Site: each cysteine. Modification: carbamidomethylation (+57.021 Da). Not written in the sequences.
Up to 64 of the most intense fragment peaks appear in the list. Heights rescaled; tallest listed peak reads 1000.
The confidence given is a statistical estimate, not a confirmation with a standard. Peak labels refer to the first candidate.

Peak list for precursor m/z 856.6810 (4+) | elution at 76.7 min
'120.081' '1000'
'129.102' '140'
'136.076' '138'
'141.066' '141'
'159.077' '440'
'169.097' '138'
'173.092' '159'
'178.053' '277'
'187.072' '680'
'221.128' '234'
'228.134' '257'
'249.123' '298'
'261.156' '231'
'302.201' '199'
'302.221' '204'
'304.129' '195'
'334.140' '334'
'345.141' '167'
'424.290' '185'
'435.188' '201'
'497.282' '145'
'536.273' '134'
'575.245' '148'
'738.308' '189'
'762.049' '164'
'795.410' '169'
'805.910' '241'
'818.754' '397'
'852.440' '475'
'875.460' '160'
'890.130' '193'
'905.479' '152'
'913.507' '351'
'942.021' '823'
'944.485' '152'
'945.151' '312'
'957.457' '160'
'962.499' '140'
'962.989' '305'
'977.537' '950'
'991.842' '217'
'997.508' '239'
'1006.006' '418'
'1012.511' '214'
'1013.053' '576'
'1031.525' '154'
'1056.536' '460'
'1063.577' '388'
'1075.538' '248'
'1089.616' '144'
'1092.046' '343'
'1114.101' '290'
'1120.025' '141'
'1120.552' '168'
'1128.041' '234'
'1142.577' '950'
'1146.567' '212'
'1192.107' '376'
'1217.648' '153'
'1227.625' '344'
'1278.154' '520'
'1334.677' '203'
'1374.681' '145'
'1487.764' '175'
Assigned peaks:
261.156 y2
875.460 y8
1012.511 y9
962.499 y17++
1006.006 y18++
1056.536 y19++
1092.046 y20++
1142.577 y21++
762.049 y21+++
1192.107 y22++
1227.625 y23++
818.754 y23+++
1278.154 y24++
852.440 y24+++
1334.677 y25++
890.130 y25+++
944.485 y26+++
187.072 b2
334.140 b3
435.188 b4
129.102 y1-H2O
997.508 y18-NH3++
575.245 b6-H2O
738.308 b7-H2O
159.077 a2
173.092 int. TA
221.128 int. FT-CO
228.134 int. IN
249.123 int. FT
120.081 imm F
136.076 imm Y
Sequences that fit:
1. GEFTGTYITAVTATSN(+0.98)EIKESPLHGTQNTINK: 75%

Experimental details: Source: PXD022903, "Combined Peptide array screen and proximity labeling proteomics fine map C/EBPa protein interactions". Material from Homo sapiens was analysed. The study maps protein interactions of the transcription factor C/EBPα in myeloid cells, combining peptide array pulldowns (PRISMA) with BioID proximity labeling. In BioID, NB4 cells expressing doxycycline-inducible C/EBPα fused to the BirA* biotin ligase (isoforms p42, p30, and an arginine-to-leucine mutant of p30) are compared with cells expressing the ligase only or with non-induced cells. Protein digestion was performed with trypsin. Fragmented by HCD.